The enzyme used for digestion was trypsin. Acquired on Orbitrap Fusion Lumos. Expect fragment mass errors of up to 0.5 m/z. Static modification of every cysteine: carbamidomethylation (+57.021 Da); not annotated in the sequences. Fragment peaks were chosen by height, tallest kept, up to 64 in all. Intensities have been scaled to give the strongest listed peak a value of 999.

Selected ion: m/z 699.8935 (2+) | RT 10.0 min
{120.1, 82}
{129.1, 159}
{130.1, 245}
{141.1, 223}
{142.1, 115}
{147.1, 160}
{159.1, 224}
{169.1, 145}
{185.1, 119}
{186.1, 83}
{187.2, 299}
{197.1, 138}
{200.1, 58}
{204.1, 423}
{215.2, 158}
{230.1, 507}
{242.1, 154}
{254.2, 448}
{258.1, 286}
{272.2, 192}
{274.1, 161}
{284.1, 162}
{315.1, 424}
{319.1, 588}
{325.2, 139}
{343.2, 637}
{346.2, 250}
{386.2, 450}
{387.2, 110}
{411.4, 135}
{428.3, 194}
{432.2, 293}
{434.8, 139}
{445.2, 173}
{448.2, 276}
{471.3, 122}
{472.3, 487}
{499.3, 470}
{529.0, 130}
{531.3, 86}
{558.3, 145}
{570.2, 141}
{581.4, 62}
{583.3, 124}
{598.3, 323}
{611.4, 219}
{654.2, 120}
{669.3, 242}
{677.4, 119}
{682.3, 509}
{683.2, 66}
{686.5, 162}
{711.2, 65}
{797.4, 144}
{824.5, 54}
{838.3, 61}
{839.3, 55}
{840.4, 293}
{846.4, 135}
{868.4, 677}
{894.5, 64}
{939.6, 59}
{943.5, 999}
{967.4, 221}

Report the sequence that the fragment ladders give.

The precursor has m/z 699.8935 and charge 2+, which gives a neutral mass of 1397.772 Da.

The y ladder begins at 19.018 (water plus a proton) and is read from the C-terminus:
y1 147.1: +128.1 = K/Q
y3 346.2: +199.1 = possibly A + K/Q
y4 445.2: +99.0 = V
y5 558.3: +113.1 = L/I
y6 686.5: +128.2 = K/Q
y7 846.4: +159.9 = C(+57.02)
y8 943.5: +97.1 = P
From the last y ion up to MH+: 455.3 = a gap that this step does not resolve

We read the b series from the N-terminus, starting from a proton (1.007):
b2 215.2: +214.2 = possibly D + V, or L/I + T
b3 272.2: +57.0 = G
b4 343.2: +71.0 = A

Across the two ladders, b 343.2 to the complement of y 943.5: 113.1 = L/I

Combined: <gap 214.2>GALPC(K/Q)LV<gap 199.1>(K/Q). These steps give only the mass of each gap. Any L could be I.

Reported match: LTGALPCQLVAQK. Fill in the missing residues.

LT accounts for the 214.2 gap (calc. 214.132).
AQ accounts for the 199.1 gap (calc. 199.096).
Whole peptide: calculated 1397.770 Da, measured 1397.772.

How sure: firm, 99%
Fragment ions: y_8 943.5 | b_4 343.2 | y_8^2 472.3 | b_3-18 254.2 | a_4 315.1 | a_2 187.2 | y_2-17 258.1 | y_3 346.2 | y_1-17 130.1 | a_5 or y_4-17 428.3 | b_3 272.2 | y_4 445.2 | y_6 686.5 | y_1 147.1 | y_1-18 129.1 | b_2 215.2 | y_5 558.3 | b_4-18 325.2 | b_2-18 197.1 | y_7 846.4 | y_9^2 529.0 | b_8-17 824.5